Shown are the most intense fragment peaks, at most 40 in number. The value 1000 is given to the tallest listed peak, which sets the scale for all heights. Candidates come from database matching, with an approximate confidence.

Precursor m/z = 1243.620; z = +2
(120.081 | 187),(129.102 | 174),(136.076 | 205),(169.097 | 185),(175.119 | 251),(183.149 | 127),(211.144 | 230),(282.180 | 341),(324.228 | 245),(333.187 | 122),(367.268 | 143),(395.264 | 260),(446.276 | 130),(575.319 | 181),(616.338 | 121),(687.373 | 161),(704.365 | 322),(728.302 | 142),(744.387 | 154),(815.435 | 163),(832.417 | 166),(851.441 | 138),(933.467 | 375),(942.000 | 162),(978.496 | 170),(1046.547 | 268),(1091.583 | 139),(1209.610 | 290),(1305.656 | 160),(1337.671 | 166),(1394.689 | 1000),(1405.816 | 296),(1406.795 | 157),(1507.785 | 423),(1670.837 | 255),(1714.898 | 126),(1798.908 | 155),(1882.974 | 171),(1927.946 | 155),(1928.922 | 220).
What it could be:
- APLLYEQYIGQYLTQEELSAR picked at isotope +1, probability 0.90
Theoretical neutral mass: 2484.2537 Da; Share of listed intensity explained: 75%; Cleavages seen: 18 of 20; Neutral mass: 2485.225 Da (M+1 peak)
What each peak is: {"y(1) +R": 175.119, "y(3) +SA": 333.187, "y(4) +L": 446.276, "y(5) +E": 575.319, "y(6) +E": 704.365, "y(7) +Q": 832.417, "y(8) +T": 933.467, "y(9) +L": 1046.547, "y(10) +Y": 1209.610, "y(11) +Q": 1337.671, "y(12) +G": 1394.689, "y(13) +I": 1507.785, "y(14) +Y": 1670.837, "y(15) +Q": 1798.908, "y(16) +E": 1927.946, "b(2) +AP": 169.097, "b(3) +L": 282.180, "b(4) +L": 395.264, "b(6) +YE": 687.373, "b(7) +Q": 815.435, "b(8) +Y": 978.496, "b(9) +I": 1091.583, "int(PL-CO)": 183.149, "int(PL)": 211.144, "int(PLL)": 324.228, "int(PLLYE)": 616.338, "immonium Y": 136.076}

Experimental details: Organism(s): Homo sapiens. Recorded for this sample: run type: fraction series; strain: HEK293; material: cells; dose: 250 µg peptide; fraction: 02. The proteins were cleaved with trypsin. Note that fragmentation was by HCD.